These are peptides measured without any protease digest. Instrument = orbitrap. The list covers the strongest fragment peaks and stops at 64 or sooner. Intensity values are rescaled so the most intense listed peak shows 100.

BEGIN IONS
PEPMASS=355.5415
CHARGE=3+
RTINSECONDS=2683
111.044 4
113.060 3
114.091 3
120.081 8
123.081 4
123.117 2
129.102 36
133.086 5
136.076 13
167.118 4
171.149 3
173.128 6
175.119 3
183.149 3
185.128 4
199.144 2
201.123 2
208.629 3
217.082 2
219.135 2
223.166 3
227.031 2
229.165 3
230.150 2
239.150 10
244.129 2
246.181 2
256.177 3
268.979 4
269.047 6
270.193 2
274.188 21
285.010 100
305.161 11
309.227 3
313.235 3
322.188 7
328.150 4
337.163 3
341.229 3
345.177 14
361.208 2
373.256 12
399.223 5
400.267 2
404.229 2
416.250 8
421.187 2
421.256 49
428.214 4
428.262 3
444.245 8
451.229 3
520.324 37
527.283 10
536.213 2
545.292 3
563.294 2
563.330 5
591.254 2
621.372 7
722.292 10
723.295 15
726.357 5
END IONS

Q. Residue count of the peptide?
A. The peptide has 9 residues.

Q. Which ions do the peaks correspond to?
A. 322.19: y(2); 421.26: y(3); 520.32: y(4); 621.37: y(5); 230.15: b(2); 345.18: b(3); 444.25: b(4); 545.29: b(5); 305.16: y(2)-NH3; 404.23: y(3)-NH3; 328.15: b(3)-NH3; 527.28: b(5)-H2O; 416.25: a(4); 120.08: Imm-F

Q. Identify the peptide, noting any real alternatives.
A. KTDVTVVRF
Confidence: 0.99
Lower-ranked matches: none